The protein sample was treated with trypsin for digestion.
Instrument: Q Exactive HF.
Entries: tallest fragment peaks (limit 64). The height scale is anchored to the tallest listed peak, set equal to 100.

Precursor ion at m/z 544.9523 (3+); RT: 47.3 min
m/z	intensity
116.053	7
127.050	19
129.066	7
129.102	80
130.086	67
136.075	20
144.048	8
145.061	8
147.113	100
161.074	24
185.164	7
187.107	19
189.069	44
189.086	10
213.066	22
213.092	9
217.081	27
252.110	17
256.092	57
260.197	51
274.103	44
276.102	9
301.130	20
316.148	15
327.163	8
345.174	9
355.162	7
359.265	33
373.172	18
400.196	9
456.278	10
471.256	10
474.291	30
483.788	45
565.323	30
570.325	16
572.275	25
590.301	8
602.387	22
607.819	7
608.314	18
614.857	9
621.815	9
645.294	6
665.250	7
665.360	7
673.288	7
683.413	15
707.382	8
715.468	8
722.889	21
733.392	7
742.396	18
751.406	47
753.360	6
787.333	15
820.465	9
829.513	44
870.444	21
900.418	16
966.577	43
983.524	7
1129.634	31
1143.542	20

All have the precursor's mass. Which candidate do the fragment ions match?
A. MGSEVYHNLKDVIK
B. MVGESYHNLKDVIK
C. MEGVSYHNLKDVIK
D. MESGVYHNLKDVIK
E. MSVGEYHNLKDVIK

It's A: MGSEVYHNLKDVIK. Per candidate, the matched b and y ions number 16 for A, 12 for B, 12 for C, 13 for D and 12 for E.

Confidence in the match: confident
Peak annotations:
- y1, 147.113
- y2, 260.197
- y3, 359.265
- y4, 474.291
- y5, 602.387
- y6, 715.468
- y7, 829.513
- y8, 966.577
- y8++, 483.788
- y9, 1129.634
- y9++, 565.323
- y10++, 614.857
- y12++, 722.889
- y13++, 751.406
- b2, 189.069
- b3, 276.102
- y1-H2O, 129.102
- y1-NH3, 130.086
- y4-H2O, 456.278
- y13-H2O++, 742.396
- a2, 161.074
- GS-H2O internal, 127.050
- GS internal, 145.061
- SE-CO internal, 189.086
- SE internal, 217.081
- HN internal, 252.110
- GSE-H2O internal, 256.092
- GSE internal, 274.103
- YH internal, 301.130
- SEV internal, 316.148
- GSEV internal, 373.172
- VYH internal, 400.196
- NLKD internal, 471.256
- immonium Y, 136.075